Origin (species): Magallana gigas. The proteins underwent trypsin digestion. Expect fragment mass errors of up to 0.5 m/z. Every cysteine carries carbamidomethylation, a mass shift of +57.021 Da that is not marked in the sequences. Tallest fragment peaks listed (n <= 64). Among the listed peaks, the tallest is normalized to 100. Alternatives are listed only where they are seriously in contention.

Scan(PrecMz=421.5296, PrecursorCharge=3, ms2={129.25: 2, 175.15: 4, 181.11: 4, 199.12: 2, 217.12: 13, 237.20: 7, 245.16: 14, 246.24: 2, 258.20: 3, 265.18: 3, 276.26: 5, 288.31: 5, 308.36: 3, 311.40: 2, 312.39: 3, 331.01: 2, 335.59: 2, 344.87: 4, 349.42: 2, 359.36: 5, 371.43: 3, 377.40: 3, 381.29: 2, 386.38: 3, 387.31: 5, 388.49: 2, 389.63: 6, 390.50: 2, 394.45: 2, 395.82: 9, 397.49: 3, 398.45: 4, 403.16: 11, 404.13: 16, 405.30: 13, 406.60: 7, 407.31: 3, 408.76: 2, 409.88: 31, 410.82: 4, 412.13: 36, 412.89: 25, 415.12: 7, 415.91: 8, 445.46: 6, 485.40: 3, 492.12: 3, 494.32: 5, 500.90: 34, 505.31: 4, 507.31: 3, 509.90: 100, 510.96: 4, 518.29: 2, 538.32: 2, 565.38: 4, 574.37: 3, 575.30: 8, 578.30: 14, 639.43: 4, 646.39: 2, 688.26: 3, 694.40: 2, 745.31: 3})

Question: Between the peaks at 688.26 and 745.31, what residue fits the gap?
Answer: Between the peaks lies a gap of 57.05, matching glycine (G), for which the residue mass is 57.02.

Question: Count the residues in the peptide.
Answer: Length: 11 residues.

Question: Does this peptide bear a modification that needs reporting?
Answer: Negative.

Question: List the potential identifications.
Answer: DEEKGEGIEEK 99%

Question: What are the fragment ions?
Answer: {"y2 +EK": 276.26, "y4 +IE": 518.29, "y5 +G": 575.30, "y9^2+": 509.90, "b2 +DE": 245.16, "b6": 688.26, "b7 +G": 745.31, "y9-H2O^2+": 500.90, "a2": 217.12}